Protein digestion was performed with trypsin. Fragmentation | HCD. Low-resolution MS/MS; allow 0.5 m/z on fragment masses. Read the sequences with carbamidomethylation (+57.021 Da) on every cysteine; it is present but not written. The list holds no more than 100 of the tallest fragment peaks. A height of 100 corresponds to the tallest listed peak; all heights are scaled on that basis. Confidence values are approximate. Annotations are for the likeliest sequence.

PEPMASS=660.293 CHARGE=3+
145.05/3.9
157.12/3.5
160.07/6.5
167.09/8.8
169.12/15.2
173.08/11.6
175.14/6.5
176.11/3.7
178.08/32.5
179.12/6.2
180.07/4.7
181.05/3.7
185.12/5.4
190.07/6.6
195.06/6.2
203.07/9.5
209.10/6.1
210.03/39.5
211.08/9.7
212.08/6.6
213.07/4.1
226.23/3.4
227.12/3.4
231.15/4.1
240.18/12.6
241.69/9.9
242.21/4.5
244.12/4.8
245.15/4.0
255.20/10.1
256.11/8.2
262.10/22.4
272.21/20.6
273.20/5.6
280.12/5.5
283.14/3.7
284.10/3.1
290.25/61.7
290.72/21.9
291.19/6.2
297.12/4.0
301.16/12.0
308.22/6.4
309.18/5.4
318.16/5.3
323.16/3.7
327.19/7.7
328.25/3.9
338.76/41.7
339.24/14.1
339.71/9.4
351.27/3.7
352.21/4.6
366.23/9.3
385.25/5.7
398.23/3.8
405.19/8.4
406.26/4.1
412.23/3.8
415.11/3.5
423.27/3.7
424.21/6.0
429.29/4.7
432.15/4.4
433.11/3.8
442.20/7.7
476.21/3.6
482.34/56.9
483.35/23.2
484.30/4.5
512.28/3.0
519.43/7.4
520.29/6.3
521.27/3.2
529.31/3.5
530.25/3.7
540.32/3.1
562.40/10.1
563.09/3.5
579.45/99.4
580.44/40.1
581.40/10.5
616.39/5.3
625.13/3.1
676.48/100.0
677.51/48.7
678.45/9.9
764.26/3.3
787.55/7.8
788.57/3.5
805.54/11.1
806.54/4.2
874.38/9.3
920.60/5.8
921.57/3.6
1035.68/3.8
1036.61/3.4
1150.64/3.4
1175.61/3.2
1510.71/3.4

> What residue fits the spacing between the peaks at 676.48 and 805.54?
The gap is 129.06, which matches glutamate (E), residue mass 129.04.

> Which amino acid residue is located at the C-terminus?
R, that is, arginine.

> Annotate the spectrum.
  175.14 y1
  272.21 y2
  385.25 y3
  482.34 y4
  241.69 y4++
  579.45 y5
  290.25 y5++
  676.48 y6
  338.76 y6++
  805.54 y7
  920.60 y8
  1035.68 y9
  1150.64 y10
  1510.71 y14
  173.08 b2
  301.16 b3
  398.23 b4
  540.32 b6
  530.25 b11++
  157.12 y1-H2O
  255.20 y2-NH3
  562.40 y5-NH3
  787.55 y7-H2O
  283.14 b3-H2O
  145.05 a2
  512.28 a6
  483.35 y4 isotope
  580.44 y5 isotope
  677.51 y6 isotope
  806.54 y7 isotope
  921.57 y8 isotope

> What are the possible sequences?
GDQPAASDSDDDEPPPLPR (99%)

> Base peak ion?
The peak at m/z 676.48 is y6: the last 6 residues (PPPLPR), charge 1+.

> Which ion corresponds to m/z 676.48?
The peak at m/z 676.48 is assigned to y6, which represents the last 6 residues (PPPLPR), charge 1+.